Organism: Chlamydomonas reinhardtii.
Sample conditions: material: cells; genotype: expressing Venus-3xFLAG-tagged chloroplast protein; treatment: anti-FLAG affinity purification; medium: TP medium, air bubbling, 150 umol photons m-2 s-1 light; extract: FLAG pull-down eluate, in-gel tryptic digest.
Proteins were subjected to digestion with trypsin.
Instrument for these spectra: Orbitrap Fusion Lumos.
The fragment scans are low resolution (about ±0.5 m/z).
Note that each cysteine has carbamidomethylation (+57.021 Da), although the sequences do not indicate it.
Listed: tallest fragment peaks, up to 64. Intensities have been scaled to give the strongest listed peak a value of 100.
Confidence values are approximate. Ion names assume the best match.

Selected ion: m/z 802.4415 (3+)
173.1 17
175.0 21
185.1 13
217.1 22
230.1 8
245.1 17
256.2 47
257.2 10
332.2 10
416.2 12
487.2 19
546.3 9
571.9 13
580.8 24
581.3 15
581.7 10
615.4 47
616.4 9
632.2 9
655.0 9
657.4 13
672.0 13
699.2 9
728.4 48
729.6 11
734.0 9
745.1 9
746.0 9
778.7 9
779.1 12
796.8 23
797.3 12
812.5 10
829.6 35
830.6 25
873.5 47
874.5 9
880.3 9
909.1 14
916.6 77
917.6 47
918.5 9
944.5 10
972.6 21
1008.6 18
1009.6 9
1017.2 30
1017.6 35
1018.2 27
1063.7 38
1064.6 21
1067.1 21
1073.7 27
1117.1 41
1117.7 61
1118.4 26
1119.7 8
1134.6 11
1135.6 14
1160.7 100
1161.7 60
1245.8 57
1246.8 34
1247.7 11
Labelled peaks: 175.0 (y1) | 416.2 (y4) | 487.2 (y5) | 615.4 (y6) | 728.4 (y7) | 829.6 (y8) | 916.6 (y9) | 1063.7 (y10) | 1160.7 (y11) | 580.8 (y11++) | 909.1 (y17++) | 1017.2 (y19++) | 1117.1 (y21++) | 779.1 (y22+++) | 173.1 (b2) | 1117.7 (b11) | 1245.8 (b12) | 672.0 (b13++) | 812.5 (y8-NH3) | 256.2 (b3-H2O) | 796.8 (prec-H2O+++) | 616.4 (y6 M+1) | 729.6 (y7 M+1) | 917.6 (y9 M+1) | 1064.6 (y10 M+1) | 1161.7 (y11 M+1) | 1246.8 (b12 M+1)
Assignment: ATTVSELRGTTKPFSTLQAAVAR
ID confidence: 0.99
PTMs: none
Molecular formula: C104H177N31O34
Calculated mass: 2404.3074 Da
Explained intensity: 63%
Protein match: Dihydrolipoamide acetyltransferase component of pyruvate dehydrogenase complex (CHLRE_03g158900v5, A0A2K3DW88)
Taxon: Chlamydomonas reinhardtii
Stretches of unproven order: T3-V4, S5-E6, L7-T11, A20-A22